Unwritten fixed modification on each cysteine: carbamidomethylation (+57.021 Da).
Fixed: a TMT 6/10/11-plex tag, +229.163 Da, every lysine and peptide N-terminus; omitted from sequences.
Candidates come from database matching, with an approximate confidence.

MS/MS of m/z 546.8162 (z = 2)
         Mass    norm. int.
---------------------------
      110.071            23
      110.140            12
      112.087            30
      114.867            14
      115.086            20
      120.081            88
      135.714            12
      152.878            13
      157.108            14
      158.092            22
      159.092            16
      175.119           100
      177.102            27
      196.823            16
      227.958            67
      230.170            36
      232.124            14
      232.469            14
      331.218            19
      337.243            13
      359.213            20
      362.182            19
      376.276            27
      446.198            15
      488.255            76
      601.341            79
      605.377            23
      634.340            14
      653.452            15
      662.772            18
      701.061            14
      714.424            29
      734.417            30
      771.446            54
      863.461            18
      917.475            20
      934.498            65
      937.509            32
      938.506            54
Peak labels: 175.119 = y1; 605.377 = y5; 734.417 = y6; 359.213 = b1; 488.255 = b2; 601.341 = b3; 714.424 = b4; 771.446 = b5; 157.108 = y1-H2O; 158.092 = y1-NH3; 362.182 = y3-NH3; 331.218 = a1; 112.087 = imm. R-NH3; 120.081 = imm. F; 230.170 = whole tag
Putative IDs:
- EELIGFR - 0.99
Modified residues: only the fixed ones | Formula: C47[13C]4H82N11[15N]O14 | Theoretical neutral mass: 1091.6178 Da | Share of listed intensity explained: 54% | Bonds covered: 6 of 6 | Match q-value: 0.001 | Protein match: Sorting nexin 6, isoform B (Snx6, M9NDI3) | Residues: 409-415 | Measured neutral mass: 1091.618 Da

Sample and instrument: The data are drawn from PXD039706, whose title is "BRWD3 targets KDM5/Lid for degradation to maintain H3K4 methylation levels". Species of origin: Drosophila melanogaster. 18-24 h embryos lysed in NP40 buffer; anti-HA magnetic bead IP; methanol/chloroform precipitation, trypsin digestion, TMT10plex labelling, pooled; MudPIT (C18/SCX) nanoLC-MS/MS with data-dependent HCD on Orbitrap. The sample: material: embryos; time: 18-24 h after egg laying; extract: anti-HA immunoprecipitation; mixed conditions: BRWD3-HA IP and Oregon-R control IP, 3 replicates each. The peptides come from proteins digested with trypsin. Note that the data were acquired on Orbitrap Fusion with HCD fragmentation.